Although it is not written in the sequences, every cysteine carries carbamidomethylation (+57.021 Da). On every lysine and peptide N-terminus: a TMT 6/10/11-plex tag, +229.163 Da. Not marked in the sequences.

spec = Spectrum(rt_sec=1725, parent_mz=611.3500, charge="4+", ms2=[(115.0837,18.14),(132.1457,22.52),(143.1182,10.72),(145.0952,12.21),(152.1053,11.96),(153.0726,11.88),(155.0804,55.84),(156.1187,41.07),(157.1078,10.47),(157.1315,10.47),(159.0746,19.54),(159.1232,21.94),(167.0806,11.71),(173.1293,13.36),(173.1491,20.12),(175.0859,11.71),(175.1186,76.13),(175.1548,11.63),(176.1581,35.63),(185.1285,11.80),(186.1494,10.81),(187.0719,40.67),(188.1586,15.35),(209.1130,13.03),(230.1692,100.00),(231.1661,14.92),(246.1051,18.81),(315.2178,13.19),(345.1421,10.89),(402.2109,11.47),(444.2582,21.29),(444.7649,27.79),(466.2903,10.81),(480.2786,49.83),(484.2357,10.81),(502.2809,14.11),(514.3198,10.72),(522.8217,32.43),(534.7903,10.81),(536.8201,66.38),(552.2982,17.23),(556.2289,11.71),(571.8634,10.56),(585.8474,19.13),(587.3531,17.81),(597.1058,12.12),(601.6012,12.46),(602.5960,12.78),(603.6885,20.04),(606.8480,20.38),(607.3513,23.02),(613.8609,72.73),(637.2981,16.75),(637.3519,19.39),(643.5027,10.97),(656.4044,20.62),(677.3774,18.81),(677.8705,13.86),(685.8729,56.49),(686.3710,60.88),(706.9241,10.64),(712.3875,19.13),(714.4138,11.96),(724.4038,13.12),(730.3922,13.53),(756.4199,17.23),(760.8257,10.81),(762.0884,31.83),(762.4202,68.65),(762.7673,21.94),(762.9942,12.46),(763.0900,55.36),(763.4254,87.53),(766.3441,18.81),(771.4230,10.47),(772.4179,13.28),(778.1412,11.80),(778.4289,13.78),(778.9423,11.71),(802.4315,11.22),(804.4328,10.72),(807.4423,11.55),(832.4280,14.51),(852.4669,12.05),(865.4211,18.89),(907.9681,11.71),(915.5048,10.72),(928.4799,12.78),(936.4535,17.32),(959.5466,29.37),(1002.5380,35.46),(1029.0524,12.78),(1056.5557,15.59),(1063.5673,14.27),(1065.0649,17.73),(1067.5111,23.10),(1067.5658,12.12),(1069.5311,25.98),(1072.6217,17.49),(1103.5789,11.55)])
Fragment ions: 157.1078 is y1-18 | 175.1186 is y1 | 230.1692 is intact tag | 315.2178 is y3^2+ | 444.2582 is y5^2+ | 480.2786 is b5^2+ | 484.2357 is int PGLTD | 536.8201 is b6^2+ | 552.2982 is y7^2+ | 606.8480 is parent-18^4+ | 613.8609 is b8^2+ | 637.3519 is y9^2+ | 685.8729 is y10^2+ | 686.3710 is y10^2+ isotope | 724.4038 is b14^3+ | 778.4289 is b11^2+ | 928.4799 is y15^2+ | 959.5466 is b5 | 1002.5380 is y6 | 1072.6217 is b6 | 1103.5789 is y7
Sequences that fit: {"KGEGELPGLTDEEKPR": "99%"}
Modified residues: only the fixed ones
Elemental formula: C98[13C]12H183N24[15N]3O34
Theoretical neutral mass: 2441.3734 Da
Error: -1.0 ppm
Intensity explained: 33%
Cleavages seen: 11 of 15
Order not shown by the fragments: G2-E5

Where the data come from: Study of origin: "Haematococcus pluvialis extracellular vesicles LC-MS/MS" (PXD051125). Recorded for this sample: organism: Haematococcus pluvialis; material: extracellular vesicles from culture medium; treatment: high light (350 µmol/m2/s) and sodium acetate (45 mM) stress; extract: exosome protein extraction kit, tryptic peptides; method: TMT labelling, HPLC fractionation, LC-MS/MS. Proteins were proteolysed with trypsin.